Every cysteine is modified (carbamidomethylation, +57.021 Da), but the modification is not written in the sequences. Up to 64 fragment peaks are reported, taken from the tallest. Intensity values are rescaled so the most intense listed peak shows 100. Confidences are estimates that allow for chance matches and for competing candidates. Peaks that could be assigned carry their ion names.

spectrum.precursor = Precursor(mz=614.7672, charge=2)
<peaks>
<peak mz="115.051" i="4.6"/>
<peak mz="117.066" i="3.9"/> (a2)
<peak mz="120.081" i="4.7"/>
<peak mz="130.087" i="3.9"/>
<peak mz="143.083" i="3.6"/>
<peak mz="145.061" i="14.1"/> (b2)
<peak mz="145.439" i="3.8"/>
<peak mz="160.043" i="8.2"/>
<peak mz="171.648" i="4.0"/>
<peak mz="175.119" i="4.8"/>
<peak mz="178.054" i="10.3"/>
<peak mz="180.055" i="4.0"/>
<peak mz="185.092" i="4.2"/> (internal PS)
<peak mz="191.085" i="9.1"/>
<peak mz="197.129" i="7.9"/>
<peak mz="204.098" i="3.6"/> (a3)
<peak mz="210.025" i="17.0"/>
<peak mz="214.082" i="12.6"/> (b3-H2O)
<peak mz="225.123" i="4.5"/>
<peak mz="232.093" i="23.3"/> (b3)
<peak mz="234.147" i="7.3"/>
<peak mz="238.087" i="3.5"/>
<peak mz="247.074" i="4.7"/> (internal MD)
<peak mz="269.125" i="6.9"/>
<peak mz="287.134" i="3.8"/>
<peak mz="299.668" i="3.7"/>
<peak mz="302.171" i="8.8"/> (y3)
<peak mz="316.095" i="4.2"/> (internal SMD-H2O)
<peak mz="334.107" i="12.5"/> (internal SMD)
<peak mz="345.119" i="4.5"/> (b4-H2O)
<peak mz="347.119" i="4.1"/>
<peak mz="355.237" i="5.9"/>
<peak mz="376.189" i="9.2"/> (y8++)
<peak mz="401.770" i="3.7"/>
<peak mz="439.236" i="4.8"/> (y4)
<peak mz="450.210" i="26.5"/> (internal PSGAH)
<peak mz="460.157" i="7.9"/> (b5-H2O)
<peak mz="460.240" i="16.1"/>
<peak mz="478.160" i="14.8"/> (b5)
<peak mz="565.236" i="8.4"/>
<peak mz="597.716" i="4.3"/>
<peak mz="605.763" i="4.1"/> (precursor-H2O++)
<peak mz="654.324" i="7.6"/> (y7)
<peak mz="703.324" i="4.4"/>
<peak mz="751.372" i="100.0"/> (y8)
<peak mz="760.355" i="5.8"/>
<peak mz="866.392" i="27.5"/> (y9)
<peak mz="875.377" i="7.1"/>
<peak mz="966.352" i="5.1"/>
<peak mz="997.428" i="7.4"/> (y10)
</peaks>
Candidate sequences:
1. SGSMDPSGAHPSV	99%
Modified residues: none
Molecular formula: C49H77N15O20S
Monoisotopic mass: 1227.5190 Da
Explained intensity: 63%
Cleavages seen: 7 of 12
Termini: one end was not made by the enzyme
Order taken from the database: S1-G2, S7-A9, P11-V13

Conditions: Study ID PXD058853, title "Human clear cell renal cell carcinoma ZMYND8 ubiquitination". The biological material was derived from Homo sapiens. The study asks how the ubiquitin ligase adaptor SPOP modifies ZMYND8 in clear cell renal cell carcinoma and drives mTOR inhibitor resistance. For this dataset, tagged ZMYND8 was co-expressed with ubiquitin and SPOP in 293T cells and immunopurified (anti-HA or anti-Flag) to map ubiquitination sites. Sample details: strain: HEK293T; material: cell lysate immunoprecipitate; genotype: overexpression of tagged ZMYND8, ubiquitin and SPOP. Peptides were generated by digestion with trypsin. The measurements were made on LTQ Orbitrap Elite. Charge deconvolution was applied to those fragments whose charge was readable.